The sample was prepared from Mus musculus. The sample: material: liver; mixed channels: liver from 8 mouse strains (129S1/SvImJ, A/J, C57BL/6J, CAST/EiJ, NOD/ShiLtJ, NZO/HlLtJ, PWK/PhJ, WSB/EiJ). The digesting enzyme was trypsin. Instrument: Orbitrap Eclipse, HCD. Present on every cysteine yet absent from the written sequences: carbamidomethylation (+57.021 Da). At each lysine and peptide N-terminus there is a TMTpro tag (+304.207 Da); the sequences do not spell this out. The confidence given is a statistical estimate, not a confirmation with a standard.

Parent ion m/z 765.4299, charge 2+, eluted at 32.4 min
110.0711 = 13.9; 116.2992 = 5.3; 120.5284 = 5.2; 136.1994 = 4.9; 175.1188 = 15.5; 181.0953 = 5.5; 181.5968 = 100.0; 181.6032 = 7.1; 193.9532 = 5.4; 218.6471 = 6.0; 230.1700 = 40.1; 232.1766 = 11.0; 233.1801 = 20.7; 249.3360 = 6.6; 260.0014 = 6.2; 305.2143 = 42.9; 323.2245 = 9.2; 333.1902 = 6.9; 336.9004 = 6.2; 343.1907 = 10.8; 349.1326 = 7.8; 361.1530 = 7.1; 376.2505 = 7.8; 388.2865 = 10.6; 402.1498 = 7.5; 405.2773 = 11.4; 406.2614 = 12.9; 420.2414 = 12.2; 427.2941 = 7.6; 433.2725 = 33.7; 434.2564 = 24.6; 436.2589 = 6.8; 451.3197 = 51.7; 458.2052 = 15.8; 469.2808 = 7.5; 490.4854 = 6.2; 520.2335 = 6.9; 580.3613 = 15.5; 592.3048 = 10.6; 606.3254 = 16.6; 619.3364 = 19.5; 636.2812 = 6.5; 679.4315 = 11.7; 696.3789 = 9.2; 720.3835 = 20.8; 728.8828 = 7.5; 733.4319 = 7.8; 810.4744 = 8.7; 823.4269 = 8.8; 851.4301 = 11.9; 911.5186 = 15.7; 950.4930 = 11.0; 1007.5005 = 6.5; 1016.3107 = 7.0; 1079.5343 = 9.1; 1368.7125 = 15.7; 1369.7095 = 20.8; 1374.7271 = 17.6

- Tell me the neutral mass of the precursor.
  1528.845 Da, from (m/z − 1.00728) × 2.

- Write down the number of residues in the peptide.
  A total of 8 residues.

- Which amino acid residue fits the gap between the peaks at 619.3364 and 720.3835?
  Measured gap 101.0471 versus residue mass 101.0477: a match to threonine (T).

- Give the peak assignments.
    451.3197 y1 +K
  580.3613 y2 +E
  679.4315 y3 +V
  810.4744 y4 +M
  911.5186 y5 +T
  433.2725 b1 +Q
  619.3364 b3 +GE
  720.3835 b4 +T
  851.4301 b5 +M
  950.4930 b6 +V
  1079.5343 b7 +E
  405.2773 a1
  823.4269 a5
  305.2143 tag ion

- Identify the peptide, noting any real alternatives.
  QGETMVEK [firm, 99%]

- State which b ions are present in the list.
  b1, b3, b4, b5, b6 and b7.